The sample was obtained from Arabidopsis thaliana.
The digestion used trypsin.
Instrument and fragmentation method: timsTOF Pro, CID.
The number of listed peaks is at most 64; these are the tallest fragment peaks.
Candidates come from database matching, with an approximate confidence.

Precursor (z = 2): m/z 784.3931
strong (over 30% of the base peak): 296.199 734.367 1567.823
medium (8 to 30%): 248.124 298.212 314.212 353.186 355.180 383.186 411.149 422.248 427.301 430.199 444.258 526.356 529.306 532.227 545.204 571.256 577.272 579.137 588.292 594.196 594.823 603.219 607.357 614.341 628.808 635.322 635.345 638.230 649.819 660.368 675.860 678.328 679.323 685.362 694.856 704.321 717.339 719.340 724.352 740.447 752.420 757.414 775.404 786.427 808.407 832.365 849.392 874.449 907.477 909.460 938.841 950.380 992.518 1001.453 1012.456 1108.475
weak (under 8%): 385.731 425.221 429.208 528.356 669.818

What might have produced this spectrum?
IVTIEYDPNRNAY (0.99)

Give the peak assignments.
734.367 = y6, 849.392 = y7, 1012.456 = y8, 571.256 = y9^2, 678.328 = y11^2, 314.212 = b3, 427.301 = b4, 717.339 = y6-NH3, 832.365 = y7-NH3, 669.818 = y11-NH3^2, 719.340 = y12-NH3^2, 296.199 = b3-H2O, 649.819 = b11-NH3^2, 685.362 = b12-NH3^2, 775.404 = parent-H2O^2

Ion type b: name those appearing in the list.
b3 and b4.